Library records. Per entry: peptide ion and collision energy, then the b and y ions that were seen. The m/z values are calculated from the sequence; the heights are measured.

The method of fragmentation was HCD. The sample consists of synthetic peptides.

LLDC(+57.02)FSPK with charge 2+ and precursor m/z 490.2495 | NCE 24
866.41, 0.270 y7
753.32, 1.000 y6
736.33, 0.010 b6
638.30, 0.100 y5
478.27, 0.030 y4
433.71, 0.050 y7 2+
342.20, 0.030 b3
331.20, 0.040 y3
244.17, 0.070 y2
227.18, 0.180 b2

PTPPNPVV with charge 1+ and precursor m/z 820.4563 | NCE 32
723.40, 0.020 y7
703.38, 0.020 b7
622.36, 1.000 y6
525.30, 0.050 y5
507.26, 0.040 b5
428.25, 0.020 y4
314.21, 0.060 y3

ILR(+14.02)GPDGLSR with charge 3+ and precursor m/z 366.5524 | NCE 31
723.41, 0.070 b7
701.36, 0.140 y7
666.39, 0.020 b6
644.34, 0.030 y6
547.28, 0.080 y5
492.78, 1.000 y9 2+
454.31, 0.040 b4
436.24, 0.230 y8 2+
432.26, 0.330 y4
397.29, 0.010 b3
375.24, 0.030 y3
262.15, 0.140 y2
175.12, 0.120 y1

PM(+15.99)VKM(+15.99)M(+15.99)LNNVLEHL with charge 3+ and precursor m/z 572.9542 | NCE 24
838.44, 0.581 y7
810.40, 0.628 y13 2+
793.38, 0.163 b13 2+
736.88, 0.721 y12 2+
724.85, 0.721 b12 2+
724.40, 0.814 y6
660.33, 0.163 b11 2+
610.36, 0.581 y5
603.79, 0.675 b10 2+
554.25, 0.465 b9 2+
511.29, 1.000 y4
497.23, 0.512 b8 2+
472.26, 0.140 b4
440.21, 0.651 b7 2+
419.72, 0.116 y7 2+
398.20, 0.302 y3
383.67, 0.209 b6 2+
269.16, 0.884 y2
245.10, 0.558 b2
132.10, 0.349 y1

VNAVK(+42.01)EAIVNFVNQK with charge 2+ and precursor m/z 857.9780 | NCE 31
1501.84, 0.030 y13
1430.80, 0.080 y12
1331.73, 0.550 y11
1227.67, 0.010 b11
1161.63, 0.560 y10
1032.58, 0.540 y9
966.56, 0.020 b9
961.55, 0.330 y8
867.49, 0.060 b8
848.46, 0.540 y7
754.41, 0.100 b7
749.39, 0.440 y6
715.90, 0.010 y12 2+
683.37, 0.070 b6
666.37, 0.070 y11 2+
635.35, 0.210 y5
554.33, 0.080 b5
488.28, 0.190 y4
389.21, 0.420 y3
384.22, 0.180 b4
285.16, 1.000 b3
275.17, 0.060 y2
214.12, 0.520 b2
147.11, 0.040 y1

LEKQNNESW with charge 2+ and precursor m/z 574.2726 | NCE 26
1034.45, 0.240 y8
943.45, 0.700 b8
905.41, 0.780 y7
856.42, 0.460 b7
777.32, 0.060 y6
727.37, 0.150 b6
649.26, 0.040 y5
613.33, 0.090 b5
535.21, 0.050 y4
499.29, 0.110 b4
472.23, 0.260 b8 2+
428.71, 0.160 b7 2+
421.17, 0.060 y3
371.23, 0.040 b3
364.19, 0.030 b6 2+
292.13, 1.000 y2
243.13, 0.440 b2
205.10, 1.000 y1